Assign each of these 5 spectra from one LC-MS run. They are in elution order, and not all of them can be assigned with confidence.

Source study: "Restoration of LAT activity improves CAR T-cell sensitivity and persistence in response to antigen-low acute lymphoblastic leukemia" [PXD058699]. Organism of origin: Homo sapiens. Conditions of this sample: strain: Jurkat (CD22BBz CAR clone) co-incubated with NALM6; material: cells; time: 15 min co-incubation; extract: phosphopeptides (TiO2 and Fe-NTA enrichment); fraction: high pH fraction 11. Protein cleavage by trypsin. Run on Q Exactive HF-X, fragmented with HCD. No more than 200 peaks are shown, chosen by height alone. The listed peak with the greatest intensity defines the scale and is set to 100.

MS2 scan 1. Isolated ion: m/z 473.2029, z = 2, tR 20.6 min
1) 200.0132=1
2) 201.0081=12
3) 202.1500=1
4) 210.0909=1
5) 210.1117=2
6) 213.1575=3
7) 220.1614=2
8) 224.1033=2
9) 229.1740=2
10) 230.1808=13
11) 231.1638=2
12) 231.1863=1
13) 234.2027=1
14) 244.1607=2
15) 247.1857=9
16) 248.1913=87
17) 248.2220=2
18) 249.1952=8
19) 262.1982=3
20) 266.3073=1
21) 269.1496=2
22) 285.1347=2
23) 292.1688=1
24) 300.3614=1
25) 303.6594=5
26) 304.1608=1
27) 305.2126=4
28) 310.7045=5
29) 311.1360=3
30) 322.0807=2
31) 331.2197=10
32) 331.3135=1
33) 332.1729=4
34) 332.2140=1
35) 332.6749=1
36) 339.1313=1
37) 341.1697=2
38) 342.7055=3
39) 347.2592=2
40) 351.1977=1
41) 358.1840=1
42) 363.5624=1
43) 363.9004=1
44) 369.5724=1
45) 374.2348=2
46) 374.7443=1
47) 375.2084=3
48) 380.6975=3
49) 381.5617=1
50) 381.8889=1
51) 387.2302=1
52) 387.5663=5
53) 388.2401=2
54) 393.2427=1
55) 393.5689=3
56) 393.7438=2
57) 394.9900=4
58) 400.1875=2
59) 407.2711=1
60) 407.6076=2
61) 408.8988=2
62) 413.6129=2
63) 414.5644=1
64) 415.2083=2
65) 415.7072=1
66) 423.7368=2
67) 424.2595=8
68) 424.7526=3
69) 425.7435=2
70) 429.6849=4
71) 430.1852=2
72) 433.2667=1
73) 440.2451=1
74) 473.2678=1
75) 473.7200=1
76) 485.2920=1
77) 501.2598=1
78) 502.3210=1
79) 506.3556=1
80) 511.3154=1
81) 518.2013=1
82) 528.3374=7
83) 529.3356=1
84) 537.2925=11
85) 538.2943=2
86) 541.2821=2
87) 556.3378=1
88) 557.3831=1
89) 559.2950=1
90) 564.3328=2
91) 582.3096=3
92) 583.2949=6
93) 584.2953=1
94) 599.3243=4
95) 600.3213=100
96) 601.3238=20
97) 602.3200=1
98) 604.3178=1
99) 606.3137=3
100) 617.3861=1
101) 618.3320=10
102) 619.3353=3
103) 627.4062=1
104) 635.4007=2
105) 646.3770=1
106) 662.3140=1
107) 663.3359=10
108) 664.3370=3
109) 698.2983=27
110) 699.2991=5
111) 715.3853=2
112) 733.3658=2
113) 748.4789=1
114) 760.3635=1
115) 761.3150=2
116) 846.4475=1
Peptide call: SPGS[+79.9663]PVC[+57.0215]R[+6.0201]
Confidence in the match: 90%
Assigned peaks: b3-H2O (224.1033) | y4 2+ (269.1496) | y5-H3PO4 2+ (303.6594) | y5-H3PO4 2+ iso1 (304.1608) | b4-H3PO4 (311.1360) | y6-H3PO4 2+ (332.1729) | y6-H3PO4 2+ iso1 (332.6749) | y2 (341.1697) | y7-H3PO4 2+ (380.6975) | y7 2+ (429.6849) | y7 2+ iso1 (430.1852) | y3 (440.2451) | y4 (537.2925) | y4 iso1 (538.2943) | y5-H3PO4 (606.3137) | y6-H3PO4 (663.3359) | y6-H3PO4 iso1 (664.3370) | y6 (761.3150)

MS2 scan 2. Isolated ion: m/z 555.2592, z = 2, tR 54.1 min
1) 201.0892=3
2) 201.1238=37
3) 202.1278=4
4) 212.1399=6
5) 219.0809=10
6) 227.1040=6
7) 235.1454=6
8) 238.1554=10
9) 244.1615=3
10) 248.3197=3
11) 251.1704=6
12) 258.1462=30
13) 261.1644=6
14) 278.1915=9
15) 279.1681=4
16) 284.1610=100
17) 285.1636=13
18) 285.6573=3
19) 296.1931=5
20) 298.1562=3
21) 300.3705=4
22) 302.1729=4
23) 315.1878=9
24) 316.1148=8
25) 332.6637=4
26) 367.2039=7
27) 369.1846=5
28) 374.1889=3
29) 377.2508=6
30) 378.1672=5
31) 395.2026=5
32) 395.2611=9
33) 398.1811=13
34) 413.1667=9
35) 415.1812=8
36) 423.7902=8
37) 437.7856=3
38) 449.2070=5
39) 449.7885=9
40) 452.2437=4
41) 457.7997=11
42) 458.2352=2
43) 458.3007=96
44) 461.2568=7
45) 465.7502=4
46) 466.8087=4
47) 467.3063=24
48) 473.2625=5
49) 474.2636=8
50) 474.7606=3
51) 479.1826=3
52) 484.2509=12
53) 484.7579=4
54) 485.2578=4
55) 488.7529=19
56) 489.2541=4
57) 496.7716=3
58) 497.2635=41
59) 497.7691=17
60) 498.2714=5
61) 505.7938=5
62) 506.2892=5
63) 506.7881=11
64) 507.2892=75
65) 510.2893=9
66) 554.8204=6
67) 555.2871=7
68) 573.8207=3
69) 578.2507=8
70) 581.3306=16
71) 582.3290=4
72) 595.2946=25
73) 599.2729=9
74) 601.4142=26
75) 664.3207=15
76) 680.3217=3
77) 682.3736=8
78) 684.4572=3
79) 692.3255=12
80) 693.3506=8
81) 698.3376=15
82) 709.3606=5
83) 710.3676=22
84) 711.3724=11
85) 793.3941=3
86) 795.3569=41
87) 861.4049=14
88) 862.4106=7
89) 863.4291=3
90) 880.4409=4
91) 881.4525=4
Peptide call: K[+4.0251]YVDAETS[+79.9663]L
Confidence in the match: 75%
Alternatives: K[+4.0251]YVDAET[+79.9663]SL - 15%
Assigned peaks for the first candidate: y2-H3PO4 (201.1238) | y2-H3PO4 iso1 (202.1278) | b2-NH3 (279.1681) | b2 (296.1931) | y3-H3PO4 (302.1729) | b3-H2O (377.2508) | b3 (395.2611) | b4 (510.2893) | b5 (581.3306) | b5 iso1 (582.3290) | a6 (682.3736) | b6-NH3 (693.3506) | b6 (710.3676) | b6 iso1 (711.3724) | b8-H3PO4 (880.4409)

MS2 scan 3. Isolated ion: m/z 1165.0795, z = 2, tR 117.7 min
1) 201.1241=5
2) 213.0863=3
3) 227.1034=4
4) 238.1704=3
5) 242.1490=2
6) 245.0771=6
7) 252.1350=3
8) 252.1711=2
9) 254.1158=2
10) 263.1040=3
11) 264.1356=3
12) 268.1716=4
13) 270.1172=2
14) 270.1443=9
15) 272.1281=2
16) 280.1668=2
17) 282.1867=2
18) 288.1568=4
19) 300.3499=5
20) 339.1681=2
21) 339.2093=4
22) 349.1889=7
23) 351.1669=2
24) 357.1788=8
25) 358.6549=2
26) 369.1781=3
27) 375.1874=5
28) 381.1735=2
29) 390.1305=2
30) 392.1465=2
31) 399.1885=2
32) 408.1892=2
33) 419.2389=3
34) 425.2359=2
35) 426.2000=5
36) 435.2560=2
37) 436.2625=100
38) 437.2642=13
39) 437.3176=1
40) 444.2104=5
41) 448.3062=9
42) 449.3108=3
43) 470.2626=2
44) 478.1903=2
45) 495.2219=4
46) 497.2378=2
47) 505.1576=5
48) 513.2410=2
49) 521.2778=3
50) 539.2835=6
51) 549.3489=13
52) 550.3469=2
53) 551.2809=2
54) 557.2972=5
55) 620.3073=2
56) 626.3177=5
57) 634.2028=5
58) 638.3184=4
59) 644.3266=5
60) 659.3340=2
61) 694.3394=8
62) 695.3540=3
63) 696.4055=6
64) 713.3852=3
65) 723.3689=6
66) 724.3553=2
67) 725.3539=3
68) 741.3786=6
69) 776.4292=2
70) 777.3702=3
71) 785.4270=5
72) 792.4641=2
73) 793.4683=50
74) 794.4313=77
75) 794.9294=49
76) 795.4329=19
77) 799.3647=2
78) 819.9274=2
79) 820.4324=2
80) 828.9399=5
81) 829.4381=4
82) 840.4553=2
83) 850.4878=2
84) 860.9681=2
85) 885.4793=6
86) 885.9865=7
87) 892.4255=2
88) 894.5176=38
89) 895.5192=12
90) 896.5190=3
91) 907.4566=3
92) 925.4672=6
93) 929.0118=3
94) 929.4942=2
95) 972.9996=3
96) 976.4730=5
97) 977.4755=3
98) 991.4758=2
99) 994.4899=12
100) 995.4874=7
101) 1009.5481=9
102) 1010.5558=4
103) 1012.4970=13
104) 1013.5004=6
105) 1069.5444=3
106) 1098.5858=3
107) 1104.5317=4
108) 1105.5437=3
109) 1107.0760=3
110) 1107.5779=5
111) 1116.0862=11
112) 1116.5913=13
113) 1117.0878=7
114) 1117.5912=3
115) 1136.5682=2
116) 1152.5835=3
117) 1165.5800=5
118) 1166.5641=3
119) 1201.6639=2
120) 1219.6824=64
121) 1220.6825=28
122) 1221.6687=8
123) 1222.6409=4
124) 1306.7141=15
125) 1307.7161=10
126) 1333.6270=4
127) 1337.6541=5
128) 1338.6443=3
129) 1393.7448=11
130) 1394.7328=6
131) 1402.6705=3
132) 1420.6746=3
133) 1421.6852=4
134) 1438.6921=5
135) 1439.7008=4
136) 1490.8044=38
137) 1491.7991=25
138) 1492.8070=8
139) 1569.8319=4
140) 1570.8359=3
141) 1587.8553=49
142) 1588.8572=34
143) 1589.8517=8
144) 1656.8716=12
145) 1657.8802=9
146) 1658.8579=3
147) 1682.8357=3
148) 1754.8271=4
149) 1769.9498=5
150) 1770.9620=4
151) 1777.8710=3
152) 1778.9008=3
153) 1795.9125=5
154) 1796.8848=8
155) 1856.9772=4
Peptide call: SSLSSLS[+79.9663]PPSSPLDTPFLPASR[+6.0201]
Confidence in the match: 99%
Assigned peaks: int(SL) (201.1241) | y2 (268.1716) | b3-H2O (270.1443) | b3 (288.1568) | y3 (339.2093) | b4-H2O (357.1788) | int(PPSS) (369.1781) | b4 (375.1874) | y4-NH3 (419.2389) | y4 (436.2625) | y4 iso1 (437.2642) | b5-H2O (444.2104) | y5 (549.3489) | y5 iso1 (550.3469) | b6-H2O (557.2972) | b7-H3PO4 (644.3266) | b8-H3PO4 (741.3786) | y15-H2O 2+ (785.4270) | y7 (793.4683) | y15 2+ (794.4313) | y15 2+ iso1 (794.9294) | y15 2+ iso2 (795.4329) | y16-H3PO4 2+ (828.9399) | y16-H3PO4 2+ iso1 (829.4381) | y17-H3PO4 2+ (885.4793) | y17-H3PO4 2+ iso1 (885.9865) | y8 (894.5176) | y8 iso1 (895.5192) | y8 iso2 (896.5190) | b10-H3PO4 (925.4672) | y9 (1009.5481) | y9 iso1 (1010.5558) | b11-H3PO4 (1012.4970) | b11-H3PO4 iso1 (1013.5004) | prec-H3PO4 2+ (1116.0862) | prec-H3PO4 2+ iso1 (1116.5913) | prec-H3PO4 2+ iso2 (1117.0878) | prec-H3PO4 2+ iso3 (1117.5912) | y11-H2O (1201.6639) | y11 (1219.6824) | y11 iso1 (1220.6825) | b13-H3PO4 (1222.6409) | y12 (1306.7141) | y12 iso1 (1307.7161) | b14-H3PO4 (1337.6541) | y13 (1393.7448) | y14 (1490.8044) | y14 iso1 (1491.7991) | y14 iso2 (1492.8070) | y15-H2O (1569.8319) | y15-H2O iso1 (1570.8359) | y15 (1587.8553) | y15 iso1 (1588.8572) | y15 iso2 (1589.8517) | y16-H3PO4 (1656.8716) | y16-H3PO4 iso1 (1657.8802) | b17-H3PO4 (1682.8357) | y17-H3PO4 (1769.9498) | y17-H3PO4 iso1 (1770.9620) | b18-H3PO4 (1795.9125) | y18-H3PO4 (1856.9772)

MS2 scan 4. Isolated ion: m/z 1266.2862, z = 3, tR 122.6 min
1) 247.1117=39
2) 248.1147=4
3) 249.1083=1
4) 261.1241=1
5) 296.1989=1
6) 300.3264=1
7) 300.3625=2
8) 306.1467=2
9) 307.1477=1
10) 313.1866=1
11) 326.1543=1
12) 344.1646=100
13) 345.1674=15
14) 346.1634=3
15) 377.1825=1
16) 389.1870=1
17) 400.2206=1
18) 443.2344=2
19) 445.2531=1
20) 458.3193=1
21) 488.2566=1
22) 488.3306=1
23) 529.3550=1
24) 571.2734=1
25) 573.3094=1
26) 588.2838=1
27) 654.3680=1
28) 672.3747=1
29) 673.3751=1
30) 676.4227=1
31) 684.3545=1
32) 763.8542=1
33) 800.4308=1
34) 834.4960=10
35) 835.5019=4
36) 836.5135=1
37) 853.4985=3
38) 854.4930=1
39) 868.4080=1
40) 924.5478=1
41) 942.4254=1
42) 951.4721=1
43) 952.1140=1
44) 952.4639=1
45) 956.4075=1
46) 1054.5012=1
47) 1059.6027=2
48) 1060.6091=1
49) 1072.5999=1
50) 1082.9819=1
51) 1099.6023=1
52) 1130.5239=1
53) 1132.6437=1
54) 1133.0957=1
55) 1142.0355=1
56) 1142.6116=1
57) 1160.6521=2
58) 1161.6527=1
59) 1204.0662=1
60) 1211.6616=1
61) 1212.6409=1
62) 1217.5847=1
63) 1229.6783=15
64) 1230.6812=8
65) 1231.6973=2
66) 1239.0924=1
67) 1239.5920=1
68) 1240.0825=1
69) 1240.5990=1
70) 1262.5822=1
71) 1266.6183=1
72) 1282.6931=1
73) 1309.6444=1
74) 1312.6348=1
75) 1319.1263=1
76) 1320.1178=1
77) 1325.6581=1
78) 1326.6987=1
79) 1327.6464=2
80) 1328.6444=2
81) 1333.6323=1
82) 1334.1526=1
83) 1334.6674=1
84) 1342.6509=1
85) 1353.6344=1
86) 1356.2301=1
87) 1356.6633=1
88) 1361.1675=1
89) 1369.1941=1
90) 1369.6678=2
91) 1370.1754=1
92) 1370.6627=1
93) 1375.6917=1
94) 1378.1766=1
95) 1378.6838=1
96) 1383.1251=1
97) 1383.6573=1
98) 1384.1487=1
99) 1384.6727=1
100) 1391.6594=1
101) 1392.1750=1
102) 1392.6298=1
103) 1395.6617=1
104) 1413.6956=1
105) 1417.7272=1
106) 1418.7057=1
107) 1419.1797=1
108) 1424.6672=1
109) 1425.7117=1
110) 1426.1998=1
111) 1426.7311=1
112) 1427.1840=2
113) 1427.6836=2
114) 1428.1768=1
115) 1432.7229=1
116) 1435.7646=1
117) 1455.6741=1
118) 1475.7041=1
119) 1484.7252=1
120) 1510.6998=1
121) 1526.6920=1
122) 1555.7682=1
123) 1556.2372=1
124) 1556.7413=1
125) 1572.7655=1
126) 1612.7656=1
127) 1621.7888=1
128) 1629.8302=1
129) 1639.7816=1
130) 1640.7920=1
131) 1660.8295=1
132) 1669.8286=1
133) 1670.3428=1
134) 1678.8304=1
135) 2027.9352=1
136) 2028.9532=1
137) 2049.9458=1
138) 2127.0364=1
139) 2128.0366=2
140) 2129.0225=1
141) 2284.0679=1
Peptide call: SAFAPVVR[+6.0201]PQTS[+79.9663]PPPTC[+57.0215]TSTNGNSLQAISGMIVPPM
Confidence in the match: 85%
Alternatives: other - 15%
Assigned peaks: y2 (247.1117) | y2 iso1 (248.1147) | int(PVV) (296.1989) | b3 (306.1467) | b3 iso1 (307.1477) | int(LQA) (313.1866) | y3-H2O (326.1543) | y3 (344.1646) | y3 iso1 (345.1674) | b4 (377.1825) | int(ISGM) (389.1870) | int(SLQA) (400.2206) | y4 (443.2344) | int(PVVR[+6.0201]) (458.3193) | b6 (573.3094) | b7-H2O (654.3680) | b7 (672.3747) | b7 iso1 (673.3751) | b8 (834.4960) | b8 iso1 (835.5019) | b10 (1059.6027) | b10 iso1 (1060.6091) | b21 2+ (1142.0355) | b11 (1160.6521) | b11 iso1 (1161.6527) | b12-H3PO4 (1229.6783) | b12-H3PO4 iso1 (1230.6812) | b24-NH3 2+ (1262.5822) | b12-H2O (1309.6444) | b25-NH3 2+ (1319.1263) | y13-NH3 (1326.6987) | b12 (1327.6464) | b12 iso1 (1328.6444) | b26-H3PO4 2+ (1342.6509) | b27-H3PO4 2+ (1378.1766) | b27-H3PO4 2+ iso1 (1378.6838) | b26-NH3 2+ (1383.1251) | b26 2+ (1391.6594) | b27 2+ (1427.1840) | b27 2+ iso1 (1427.6836) | b27 2+ iso2 (1428.1768) | y30 2+ (1612.7656) | b19-H2O (2049.9458)

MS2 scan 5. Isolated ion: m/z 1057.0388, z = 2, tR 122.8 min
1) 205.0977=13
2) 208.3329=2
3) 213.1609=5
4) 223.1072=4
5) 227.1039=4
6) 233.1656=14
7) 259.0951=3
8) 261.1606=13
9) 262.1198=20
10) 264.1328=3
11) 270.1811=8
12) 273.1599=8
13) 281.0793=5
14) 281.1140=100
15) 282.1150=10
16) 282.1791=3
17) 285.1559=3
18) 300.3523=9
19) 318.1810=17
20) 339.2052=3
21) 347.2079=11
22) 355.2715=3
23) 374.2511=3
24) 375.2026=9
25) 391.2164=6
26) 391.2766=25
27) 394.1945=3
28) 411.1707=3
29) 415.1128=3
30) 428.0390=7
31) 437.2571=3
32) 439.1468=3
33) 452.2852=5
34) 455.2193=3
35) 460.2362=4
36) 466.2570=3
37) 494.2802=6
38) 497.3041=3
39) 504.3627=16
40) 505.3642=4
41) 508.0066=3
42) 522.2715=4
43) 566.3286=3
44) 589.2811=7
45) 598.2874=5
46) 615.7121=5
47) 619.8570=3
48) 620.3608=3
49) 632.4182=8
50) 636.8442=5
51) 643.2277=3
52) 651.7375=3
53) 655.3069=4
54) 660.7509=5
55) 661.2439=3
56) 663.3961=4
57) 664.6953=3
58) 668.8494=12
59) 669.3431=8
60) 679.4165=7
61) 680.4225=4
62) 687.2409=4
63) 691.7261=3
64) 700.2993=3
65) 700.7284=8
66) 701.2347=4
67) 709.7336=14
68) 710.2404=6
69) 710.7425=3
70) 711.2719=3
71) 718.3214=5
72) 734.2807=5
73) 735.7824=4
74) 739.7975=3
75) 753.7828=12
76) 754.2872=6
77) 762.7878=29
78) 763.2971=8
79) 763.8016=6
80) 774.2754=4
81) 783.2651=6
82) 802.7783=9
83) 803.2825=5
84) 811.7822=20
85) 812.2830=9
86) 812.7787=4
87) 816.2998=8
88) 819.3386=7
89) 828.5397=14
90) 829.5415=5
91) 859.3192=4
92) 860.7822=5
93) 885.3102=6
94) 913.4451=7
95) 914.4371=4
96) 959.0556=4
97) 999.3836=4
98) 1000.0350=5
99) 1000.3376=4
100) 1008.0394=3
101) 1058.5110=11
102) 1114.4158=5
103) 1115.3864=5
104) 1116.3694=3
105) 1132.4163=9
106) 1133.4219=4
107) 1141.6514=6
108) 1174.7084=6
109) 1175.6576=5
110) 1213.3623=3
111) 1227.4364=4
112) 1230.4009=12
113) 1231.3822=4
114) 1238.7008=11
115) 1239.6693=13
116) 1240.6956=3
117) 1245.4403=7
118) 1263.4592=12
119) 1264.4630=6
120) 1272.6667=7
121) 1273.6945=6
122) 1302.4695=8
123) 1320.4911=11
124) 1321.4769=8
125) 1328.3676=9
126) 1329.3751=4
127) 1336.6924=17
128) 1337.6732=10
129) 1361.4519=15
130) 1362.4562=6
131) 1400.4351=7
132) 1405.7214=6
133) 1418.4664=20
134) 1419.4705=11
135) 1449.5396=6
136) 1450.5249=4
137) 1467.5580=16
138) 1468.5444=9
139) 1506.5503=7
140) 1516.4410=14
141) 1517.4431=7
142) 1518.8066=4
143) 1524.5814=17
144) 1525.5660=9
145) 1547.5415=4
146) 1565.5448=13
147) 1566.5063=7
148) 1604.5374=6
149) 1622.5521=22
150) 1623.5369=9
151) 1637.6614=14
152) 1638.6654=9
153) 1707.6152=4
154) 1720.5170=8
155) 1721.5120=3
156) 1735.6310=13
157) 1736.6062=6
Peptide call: LVGLNLS[+79.9663]PPM[+15.9949]S[+79.9663]PVQLPLR[+6.0201]
Confidence in the match: 99%
Assigned peaks: b2 (213.1609) | b3 (270.1811) | y3-NH3 (374.2511) | y3 (391.2766) | b5 (497.3041) | y4 (504.3627) | y4 iso1 (505.3642) | y11-H3PO4 2+ (619.8570) | y11-H3PO4 2+ iso1 (620.3608) | y5 (632.4182) | y11-CH4SO 2+ (636.8442) | y11 2+ (668.8494) | b7-H3PO4 (679.4165) | b7-H3PO4 iso1 (680.4225) | y7 (828.5397) | y7 iso1 (829.5415) | y15-H2O 2+ (913.4451) | prec-H3PO4 2+ (1008.0394) | y10-H3PO4 (1141.6514) | y11-H3PO4 (1238.7008) | y11 (1336.6924) | y12-H3PO4 (1405.7214) | y13-H3PO4 (1518.8066)